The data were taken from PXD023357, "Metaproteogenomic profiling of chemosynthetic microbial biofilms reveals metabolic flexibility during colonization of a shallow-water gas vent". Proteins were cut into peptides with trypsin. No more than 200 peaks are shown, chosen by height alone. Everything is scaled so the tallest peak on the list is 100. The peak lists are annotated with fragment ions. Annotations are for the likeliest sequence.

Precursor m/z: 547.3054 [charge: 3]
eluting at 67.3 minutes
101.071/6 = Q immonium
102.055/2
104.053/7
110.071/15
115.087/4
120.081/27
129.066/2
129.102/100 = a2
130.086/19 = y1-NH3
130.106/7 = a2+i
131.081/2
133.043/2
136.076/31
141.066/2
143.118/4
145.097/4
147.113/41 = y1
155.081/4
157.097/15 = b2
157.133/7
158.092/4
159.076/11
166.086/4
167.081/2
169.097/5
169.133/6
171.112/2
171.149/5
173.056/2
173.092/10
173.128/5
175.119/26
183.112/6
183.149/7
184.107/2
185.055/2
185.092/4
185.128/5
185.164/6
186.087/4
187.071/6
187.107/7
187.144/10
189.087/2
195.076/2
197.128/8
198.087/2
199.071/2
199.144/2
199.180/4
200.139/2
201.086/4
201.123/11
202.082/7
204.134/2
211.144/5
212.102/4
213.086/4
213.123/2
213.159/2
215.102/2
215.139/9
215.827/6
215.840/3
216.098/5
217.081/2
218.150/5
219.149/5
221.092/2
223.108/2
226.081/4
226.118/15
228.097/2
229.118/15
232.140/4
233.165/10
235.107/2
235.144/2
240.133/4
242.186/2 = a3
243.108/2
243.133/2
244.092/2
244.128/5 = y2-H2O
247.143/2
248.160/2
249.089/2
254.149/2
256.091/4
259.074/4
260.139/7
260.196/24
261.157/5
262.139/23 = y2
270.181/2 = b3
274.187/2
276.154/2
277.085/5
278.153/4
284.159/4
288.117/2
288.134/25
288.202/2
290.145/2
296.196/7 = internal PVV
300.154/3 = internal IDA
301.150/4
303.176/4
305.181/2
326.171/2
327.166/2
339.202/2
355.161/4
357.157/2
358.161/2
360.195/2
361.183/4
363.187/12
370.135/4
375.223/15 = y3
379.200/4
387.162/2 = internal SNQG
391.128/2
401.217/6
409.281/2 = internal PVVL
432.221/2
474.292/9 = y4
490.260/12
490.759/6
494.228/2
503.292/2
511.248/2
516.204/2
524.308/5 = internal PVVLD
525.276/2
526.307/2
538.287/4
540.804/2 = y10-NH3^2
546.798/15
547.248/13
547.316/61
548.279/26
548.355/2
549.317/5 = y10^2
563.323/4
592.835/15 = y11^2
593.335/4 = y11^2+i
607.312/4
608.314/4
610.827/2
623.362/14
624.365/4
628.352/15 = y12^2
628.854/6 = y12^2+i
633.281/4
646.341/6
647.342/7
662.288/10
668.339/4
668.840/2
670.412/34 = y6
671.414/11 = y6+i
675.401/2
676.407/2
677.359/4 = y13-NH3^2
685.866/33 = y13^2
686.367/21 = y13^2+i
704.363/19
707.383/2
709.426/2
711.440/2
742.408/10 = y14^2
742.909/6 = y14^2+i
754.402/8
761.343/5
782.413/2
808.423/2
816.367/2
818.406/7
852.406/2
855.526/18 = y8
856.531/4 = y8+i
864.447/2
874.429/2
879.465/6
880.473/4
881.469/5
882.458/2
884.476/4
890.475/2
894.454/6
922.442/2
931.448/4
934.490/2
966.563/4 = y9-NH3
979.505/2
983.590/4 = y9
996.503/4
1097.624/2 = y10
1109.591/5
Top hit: GVIDASNQGKPVVLDK (prob. 99%)
Share of listed intensity explained: 34%
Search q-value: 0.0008
Residues the ladder does not order: G1-V2, G9-K10, P11-V12